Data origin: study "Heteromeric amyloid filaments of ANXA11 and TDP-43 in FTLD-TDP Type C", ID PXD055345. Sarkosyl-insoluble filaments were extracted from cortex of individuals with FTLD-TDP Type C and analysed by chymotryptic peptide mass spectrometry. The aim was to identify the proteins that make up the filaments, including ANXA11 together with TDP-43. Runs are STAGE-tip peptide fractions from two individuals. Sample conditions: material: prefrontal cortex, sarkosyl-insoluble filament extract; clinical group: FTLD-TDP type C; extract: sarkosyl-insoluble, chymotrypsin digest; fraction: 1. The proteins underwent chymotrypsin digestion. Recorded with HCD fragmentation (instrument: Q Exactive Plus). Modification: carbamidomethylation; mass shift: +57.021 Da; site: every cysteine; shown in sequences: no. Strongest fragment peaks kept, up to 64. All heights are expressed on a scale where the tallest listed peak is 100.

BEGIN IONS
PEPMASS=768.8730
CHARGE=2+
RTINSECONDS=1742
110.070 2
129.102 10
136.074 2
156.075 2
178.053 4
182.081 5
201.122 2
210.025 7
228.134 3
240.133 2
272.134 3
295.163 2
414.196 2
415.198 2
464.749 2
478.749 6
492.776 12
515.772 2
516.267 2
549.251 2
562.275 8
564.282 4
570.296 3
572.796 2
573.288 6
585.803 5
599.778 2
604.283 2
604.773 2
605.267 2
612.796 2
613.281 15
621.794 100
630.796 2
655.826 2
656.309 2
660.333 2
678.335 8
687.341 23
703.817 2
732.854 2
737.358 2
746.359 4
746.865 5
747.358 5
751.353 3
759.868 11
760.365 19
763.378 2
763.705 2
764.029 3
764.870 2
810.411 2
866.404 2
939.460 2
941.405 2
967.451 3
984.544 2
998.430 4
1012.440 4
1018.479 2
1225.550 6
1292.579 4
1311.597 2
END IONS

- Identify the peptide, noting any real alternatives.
  AGVGERTREGNDLY (confidence 99%)

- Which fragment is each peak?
  m/z 621.794: b12^2+
m/z 760.365: precursor-17^2+
m/z 613.281: b12-17^2+
m/z 759.868: precursor-18^2+
m/z 562.275: y9^2+
m/z 678.335: b13^2+
m/z 1225.550: b12-17
m/z 478.749: b9^2+
m/z 182.081: y1
m/z 564.282: b11^2+
m/z 1292.579: y11-17
m/z 228.134: b3
m/z 967.451: y8
m/z 570.296: b6
m/z 295.163: y2
m/z 612.796: b12-18^2+
m/z 136.074: immonium Y
m/z 866.404: y7
m/z 939.460: b9-17
m/z 414.196: b5
m/z 810.411: b8-17